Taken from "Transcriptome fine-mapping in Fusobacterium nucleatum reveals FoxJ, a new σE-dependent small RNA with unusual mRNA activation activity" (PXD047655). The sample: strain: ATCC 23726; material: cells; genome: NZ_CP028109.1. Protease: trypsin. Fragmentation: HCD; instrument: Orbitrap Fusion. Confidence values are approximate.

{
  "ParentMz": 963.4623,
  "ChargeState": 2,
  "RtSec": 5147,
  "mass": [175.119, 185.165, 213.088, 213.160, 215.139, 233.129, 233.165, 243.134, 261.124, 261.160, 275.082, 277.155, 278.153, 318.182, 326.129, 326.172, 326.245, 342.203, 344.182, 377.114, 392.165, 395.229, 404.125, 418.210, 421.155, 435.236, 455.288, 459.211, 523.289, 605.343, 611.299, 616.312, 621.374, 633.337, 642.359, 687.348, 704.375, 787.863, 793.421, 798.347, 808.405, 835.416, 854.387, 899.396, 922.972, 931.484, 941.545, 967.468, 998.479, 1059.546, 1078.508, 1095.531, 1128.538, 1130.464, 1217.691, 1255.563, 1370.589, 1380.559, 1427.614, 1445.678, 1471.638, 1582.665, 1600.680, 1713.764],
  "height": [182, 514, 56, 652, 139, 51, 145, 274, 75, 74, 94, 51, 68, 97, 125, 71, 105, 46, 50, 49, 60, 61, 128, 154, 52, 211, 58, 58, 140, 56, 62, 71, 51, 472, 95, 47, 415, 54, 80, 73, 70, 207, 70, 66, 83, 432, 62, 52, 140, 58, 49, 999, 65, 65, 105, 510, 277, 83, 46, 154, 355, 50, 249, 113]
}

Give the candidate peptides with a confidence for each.
1) LVIETDC(cam)PYMAPTPYR: confident

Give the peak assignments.
1095.531 y9, 213.160 b2, 185.165 a2, 1255.563 y10, 633.337 y5, 704.375 y6, 1471.638 y12, 1370.589 y11, 243.134 internal IE, 1600.680 y13, 435.236 y3, 835.416 y7, 175.119 y1, 418.210 y3-NH3, 998.479 y8, 215.139 internal IE-CO, 1713.764 y14, 326.245 b3, 261.124 internal PY, 616.312 y5-NH3, 326.172 internal IET-H2O, 392.165 internal PYM, 459.211 internal IETD, 455.288 b4, 421.155 internal C(cam)PY, 233.129 internal PY-CO, 344.182 internal IET, 1582.665 y13-H2O, 377.114 internal TDC(cam), 1078.508 y9-NH3, 687.348 y6-NH3, 342.203 internal VIE
Another precursor seems to contribute: FLGAGVSYC(cam)ATC(cam)DGAFTK, 2+, precursor 962.93. Ions: 261.160 b2, 318.182 b3, 395.229 y3, 523.289 y5, 798.347 y7, 899.396 y8, 1130.464 y10, 1380.559 y12